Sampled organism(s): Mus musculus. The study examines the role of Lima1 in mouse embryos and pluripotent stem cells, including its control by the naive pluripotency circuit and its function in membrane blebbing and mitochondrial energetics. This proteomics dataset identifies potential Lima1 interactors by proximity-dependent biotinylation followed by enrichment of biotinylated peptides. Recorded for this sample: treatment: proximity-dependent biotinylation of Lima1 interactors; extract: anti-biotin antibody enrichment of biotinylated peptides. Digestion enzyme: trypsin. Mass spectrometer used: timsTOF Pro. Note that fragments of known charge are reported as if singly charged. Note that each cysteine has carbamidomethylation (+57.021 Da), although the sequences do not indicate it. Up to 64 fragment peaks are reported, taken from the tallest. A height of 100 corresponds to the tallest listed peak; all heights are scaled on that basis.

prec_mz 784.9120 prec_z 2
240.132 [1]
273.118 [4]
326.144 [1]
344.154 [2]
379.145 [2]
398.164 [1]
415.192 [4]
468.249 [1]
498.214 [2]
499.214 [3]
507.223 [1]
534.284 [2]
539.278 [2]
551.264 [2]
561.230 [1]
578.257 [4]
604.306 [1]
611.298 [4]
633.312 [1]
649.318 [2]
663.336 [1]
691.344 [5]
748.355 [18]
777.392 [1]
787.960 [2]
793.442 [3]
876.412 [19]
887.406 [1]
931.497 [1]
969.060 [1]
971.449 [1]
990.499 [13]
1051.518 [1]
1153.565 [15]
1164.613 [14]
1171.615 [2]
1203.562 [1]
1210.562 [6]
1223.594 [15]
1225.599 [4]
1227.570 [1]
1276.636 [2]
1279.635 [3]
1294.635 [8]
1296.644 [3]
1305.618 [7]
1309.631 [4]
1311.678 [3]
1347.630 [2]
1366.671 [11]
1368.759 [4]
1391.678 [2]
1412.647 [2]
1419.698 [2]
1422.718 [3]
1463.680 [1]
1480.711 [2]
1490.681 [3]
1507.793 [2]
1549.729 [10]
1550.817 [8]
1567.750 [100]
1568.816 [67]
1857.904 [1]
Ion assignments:
y7 793.442
y9^2+ 534.284
y10 1164.613
y11 1311.678
b11 1210.562
b12 1309.631
b13 1422.718
b3-H2O 240.132
precursor 1568.816
ID: GSLFPHHGTFEVIK
Probability: 0.90
Alternatives: none
PTMs: none
Matched intensity: 25%
Source protein: Mediator of RNA polymerase II transcription subunit 17 (Med17, Q8VCD5)
Protein positions: 211-224
Organism: Mus musculus
Peptide ends: one end was not made by the enzyme